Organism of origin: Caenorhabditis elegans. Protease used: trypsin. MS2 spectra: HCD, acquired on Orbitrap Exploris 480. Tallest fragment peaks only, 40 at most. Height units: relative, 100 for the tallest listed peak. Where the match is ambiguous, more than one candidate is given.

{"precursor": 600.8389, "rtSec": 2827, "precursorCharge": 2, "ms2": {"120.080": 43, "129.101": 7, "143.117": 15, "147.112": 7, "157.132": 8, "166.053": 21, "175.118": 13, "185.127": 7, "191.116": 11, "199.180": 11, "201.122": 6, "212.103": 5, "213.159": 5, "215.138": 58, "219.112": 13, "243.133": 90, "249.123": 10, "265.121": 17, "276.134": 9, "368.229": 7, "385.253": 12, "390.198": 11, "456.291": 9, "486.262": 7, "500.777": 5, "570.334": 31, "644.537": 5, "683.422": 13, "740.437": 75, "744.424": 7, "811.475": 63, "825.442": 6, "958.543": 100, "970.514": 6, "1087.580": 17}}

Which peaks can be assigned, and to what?
m/z 958.543: y9
m/z 243.133: b2
m/z 740.437: y7
m/z 811.475: y8
m/z 215.138: a2
m/z 120.080: imm F
m/z 570.334: y5
m/z 1087.580: y10
m/z 683.422: y6
m/z 219.112: int FA
m/z 175.118: y1
m/z 385.253: y3
m/z 191.116: int FA-CO
m/z 390.198: b3
m/z 456.291: y4
m/z 276.134: int FAG
m/z 368.229: y3-NH3

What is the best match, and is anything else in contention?
IEFAGLNAPIR
Posterior probability: 99%

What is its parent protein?
Small ribosomal subunit protein uS5m (mrps-5, Q93425), residues 65 to 75.

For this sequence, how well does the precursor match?
m/z (calc) = 600.8404; error = -2.5 ppm.

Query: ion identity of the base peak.
The peak at m/z 958.543 is y9: the last 9 residues (FAGLNAPIR), charge 1+.